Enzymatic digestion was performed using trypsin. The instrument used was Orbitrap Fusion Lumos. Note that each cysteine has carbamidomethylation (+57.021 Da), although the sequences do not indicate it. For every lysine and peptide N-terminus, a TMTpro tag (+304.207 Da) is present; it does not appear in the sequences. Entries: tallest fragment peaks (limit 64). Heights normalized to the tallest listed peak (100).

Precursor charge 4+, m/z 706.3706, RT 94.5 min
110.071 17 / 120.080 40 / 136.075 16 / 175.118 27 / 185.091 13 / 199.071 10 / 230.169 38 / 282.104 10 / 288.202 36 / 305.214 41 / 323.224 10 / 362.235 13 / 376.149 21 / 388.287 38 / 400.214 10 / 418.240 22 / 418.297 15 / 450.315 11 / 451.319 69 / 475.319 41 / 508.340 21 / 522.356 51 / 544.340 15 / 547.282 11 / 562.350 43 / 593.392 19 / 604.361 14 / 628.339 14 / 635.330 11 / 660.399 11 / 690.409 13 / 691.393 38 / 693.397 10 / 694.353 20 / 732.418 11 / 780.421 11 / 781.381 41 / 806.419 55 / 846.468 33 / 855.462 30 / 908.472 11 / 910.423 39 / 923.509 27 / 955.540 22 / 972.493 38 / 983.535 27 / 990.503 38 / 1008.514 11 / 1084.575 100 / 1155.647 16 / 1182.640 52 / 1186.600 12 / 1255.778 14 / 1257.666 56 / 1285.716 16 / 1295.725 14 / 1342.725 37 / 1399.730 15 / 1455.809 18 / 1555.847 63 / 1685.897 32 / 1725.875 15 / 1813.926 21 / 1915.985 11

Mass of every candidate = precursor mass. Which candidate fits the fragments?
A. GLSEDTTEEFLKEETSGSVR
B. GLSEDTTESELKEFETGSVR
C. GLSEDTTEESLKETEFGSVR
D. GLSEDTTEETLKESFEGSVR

Final answer: D, GLSEDTTEETLKESFEGSVR. Number of matched b and y ions: 10 for A, 10 for B, 11 for C and 16 for D.

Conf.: confident, 99%
Explained peaks: 120.08 imm F, 175.12 y1, 305.21 whole tag, 362.24 b1, 418.24 y4, 475.32 b2, 544.34 b3-H2O, 547.28 y5, 562.35 b3, 691.39 b4, 694.35 y6, 781.38 y7, 806.42 b5, 910.42 y8, 990.50 b7-H2O, 1008.51 b7, 1342.73 y9, 1455.81 y10, 1685.90 y12, 1915.99 y14
Probably co-isolated: LGEHNIDVLEGNEQFINAAK (4+, m/z 705.64): 451.32 y1, 522.36 y2, 593.39 y3, 604.36 b3, 855.46 b5, 1182.64 b8, 1295.73 b9